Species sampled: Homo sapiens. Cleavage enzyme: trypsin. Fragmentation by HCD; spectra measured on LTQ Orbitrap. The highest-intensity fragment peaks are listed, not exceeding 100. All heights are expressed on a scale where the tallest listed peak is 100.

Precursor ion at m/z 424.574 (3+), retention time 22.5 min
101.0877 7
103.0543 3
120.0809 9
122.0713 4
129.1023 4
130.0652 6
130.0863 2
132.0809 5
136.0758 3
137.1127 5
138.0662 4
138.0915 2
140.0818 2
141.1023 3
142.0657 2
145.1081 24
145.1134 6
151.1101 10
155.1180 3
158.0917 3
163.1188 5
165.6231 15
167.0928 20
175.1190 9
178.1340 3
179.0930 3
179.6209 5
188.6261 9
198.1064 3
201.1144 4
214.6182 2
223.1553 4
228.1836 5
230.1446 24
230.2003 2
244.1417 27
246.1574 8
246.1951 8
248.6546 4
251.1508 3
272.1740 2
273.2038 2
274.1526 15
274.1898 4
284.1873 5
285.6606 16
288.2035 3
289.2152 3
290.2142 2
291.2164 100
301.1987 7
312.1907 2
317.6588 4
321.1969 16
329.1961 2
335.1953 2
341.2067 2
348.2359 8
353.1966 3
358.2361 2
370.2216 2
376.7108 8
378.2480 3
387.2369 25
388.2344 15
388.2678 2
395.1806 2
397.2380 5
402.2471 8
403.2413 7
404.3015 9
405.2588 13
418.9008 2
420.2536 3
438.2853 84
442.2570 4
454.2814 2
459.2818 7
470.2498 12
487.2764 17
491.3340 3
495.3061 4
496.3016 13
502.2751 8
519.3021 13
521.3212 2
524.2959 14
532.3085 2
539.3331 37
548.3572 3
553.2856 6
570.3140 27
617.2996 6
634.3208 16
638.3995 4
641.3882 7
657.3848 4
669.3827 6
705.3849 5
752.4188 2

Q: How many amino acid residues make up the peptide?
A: The peptide has 8 residues.

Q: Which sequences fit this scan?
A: [iTRAQ4plex]-RGEM[Oxidation]VTFK[iTRAQ4plex]
Assignment confidence: firm

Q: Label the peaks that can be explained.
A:
291.2164	y1
438.2853	y2
539.3331	y3
638.3995	y4
151.1101	b1^2
358.2361	b2
179.6209	b2^2
487.2764	b3
244.1417	b3^2
634.3208	b4
317.6588	b4^2
273.2038	y1-18
274.1898	y1-17
521.3212	y3-18
341.2067	b2-17
470.2498	b3-17
570.3140	b4-64
669.3827	b5-64
459.2818	a3
403.2413	parent-64^3
418.9008	parent-17^3
120.0809	F immonium

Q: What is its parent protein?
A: Integrin alpha-1 (ITGA1, P56199), residues 895 to 902.

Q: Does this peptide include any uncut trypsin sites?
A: 1 (after R1).